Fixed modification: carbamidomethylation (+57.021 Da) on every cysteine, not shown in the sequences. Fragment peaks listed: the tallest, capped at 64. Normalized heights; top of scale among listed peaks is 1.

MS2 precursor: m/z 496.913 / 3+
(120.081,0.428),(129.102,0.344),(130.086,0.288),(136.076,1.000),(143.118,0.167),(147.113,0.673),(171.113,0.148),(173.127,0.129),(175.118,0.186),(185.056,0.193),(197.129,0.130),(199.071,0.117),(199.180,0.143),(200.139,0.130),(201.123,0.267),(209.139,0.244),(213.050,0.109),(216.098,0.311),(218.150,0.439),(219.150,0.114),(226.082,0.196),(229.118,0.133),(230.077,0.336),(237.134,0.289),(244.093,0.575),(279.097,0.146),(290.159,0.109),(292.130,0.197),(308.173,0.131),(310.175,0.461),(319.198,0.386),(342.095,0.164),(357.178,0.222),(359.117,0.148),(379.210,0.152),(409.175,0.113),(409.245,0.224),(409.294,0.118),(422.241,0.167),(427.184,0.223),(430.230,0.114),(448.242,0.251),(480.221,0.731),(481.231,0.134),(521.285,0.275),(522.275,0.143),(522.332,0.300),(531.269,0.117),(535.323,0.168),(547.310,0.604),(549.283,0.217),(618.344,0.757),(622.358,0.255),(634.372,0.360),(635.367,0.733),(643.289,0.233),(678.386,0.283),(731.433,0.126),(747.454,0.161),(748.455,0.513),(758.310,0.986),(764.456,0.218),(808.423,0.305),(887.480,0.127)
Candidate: HVDAGYDLAVETAK (prob. 0.90)
Calculated monoisotopic mass: 1487.7256 Da
Explained intensity: 51%
Bond coverage: 10 of 13
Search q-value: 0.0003
Precursor neutral mass: 1487.717 Da
Marked peaks:
(120.081,0.428) (none),(129.102,0.344) (y1-H2O),(130.086,0.288) (y1-NH3),(136.076,1.000) (imm. Y),(143.118,0.167) (int AV-CO),(147.113,0.673) (y1),(171.113,0.148) (int AV),(173.127,0.129) (none),(175.118,0.186) (none),(185.056,0.193) (none),(197.129,0.130) (none),(199.071,0.117) (none),(199.180,0.143) (none),(200.139,0.130) (y2-H2O),(201.123,0.267) (y2-NH3),(209.139,0.244) (a2),(213.050,0.109) (none),(216.098,0.311) (none),(218.150,0.439) (y2),(219.150,0.114) (none),(226.082,0.196) (none),(229.118,0.133) (int DL),(230.077,0.336) (none),(237.134,0.289) (b2),(244.093,0.575) (int DAG),(279.097,0.146) (int YD),(290.159,0.109) (none),(292.130,0.197) (int AGY),(308.173,0.131) (none),(310.175,0.461) (none),(319.198,0.386) (y3),(342.095,0.164) (none),(357.178,0.222) (none),(359.117,0.148) (none),(379.210,0.152) (none),(409.175,0.113) (none),(409.245,0.224) (none),(409.294,0.118) (none),(422.241,0.167) (none),(427.184,0.223) (none),(430.230,0.114) (y4-H2O),(448.242,0.251) (y4),(480.221,0.731) (b5),(481.231,0.134) (none),(521.285,0.275) (none),(522.275,0.143) (none),(522.332,0.300) (none),(531.269,0.117) (none),(535.323,0.168) (none),(547.310,0.604) (y5),(549.283,0.217) (none),(618.344,0.757) (y6),(622.358,0.255) (none),(634.372,0.360) (none),(635.367,0.733) (none),(643.289,0.233) (b6),(678.386,0.283) (none),(731.433,0.126) (y7),(747.454,0.161) (none),(748.455,0.513) (none),(758.310,0.986) (b7),(764.456,0.218) (none),(808.423,0.305) (none),(887.480,0.127) (none)

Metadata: Protease for the digest: trypsin. Peptides were fragmented with HCD and the spectra were recorded on Q Exactive HF.